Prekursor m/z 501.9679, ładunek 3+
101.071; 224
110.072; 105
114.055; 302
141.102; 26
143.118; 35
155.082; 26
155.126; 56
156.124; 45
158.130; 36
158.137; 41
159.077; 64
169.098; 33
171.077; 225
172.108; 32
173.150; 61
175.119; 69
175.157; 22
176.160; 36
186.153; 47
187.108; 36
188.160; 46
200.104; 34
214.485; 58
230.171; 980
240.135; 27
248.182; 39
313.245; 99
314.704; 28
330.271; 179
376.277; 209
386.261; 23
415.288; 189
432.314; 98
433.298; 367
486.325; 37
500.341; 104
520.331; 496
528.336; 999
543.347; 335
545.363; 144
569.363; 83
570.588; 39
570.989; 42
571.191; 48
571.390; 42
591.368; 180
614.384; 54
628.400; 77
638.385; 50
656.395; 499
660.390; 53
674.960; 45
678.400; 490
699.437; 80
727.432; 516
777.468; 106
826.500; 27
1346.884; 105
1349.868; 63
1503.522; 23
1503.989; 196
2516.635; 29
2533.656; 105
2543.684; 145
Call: [+42.0106]-AGK[+229.1629]QAVSASGK[+229.1629] - 99%
Chemical formula: C59[13C]8H116N16[15N]2O20
Precursor mass error: -0.2 ppm
Share of listed intensity explained: 75%
Species: Homo sapiens
Measured neutral mass: 1502.882 Da
Order not shown by the fragments: none
Assigned peaks:
101.071,immonium Q
114.055,b1
159.077,int SA
169.098,int VS-H2O
171.077,b2
172.108,int QA-CO
187.108,int VS
200.104,int QA
230.171,tag ion
376.277,y1
415.288,y2-H2O
433.298,y2
486.325,int K[+229.1629]Q
500.341,a3
520.331,y3
528.336,b3
543.347,int GK[+229.1629]Q
591.368,y4
614.384,int GK[+229.1629]QA
628.400,a4
638.385,b4-H2O
656.395,b4
660.390,y5-H2O
678.400,y5
699.437,a5
727.432,b5
777.468,y6
826.500,b6

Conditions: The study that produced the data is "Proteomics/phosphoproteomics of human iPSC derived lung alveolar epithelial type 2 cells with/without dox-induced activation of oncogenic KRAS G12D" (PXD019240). The biological material was derived from Homo sapiens. The sample: strain: iPSC line with NKX2-1 GFP and SFTPC tdTomato reporters; material: iPSC-derived alveolar epithelial type 2 cells; genotype: doxycycline-inducible KRAS G12D in AAVS1; extract: whole proteome; tmt mix: doxycycline vs vehicle. Enzyme used for proteolysis: trypsin. Data acquired on Q Exactive HF-X. The software merged each recognised isotope cluster into one peak at charge 1.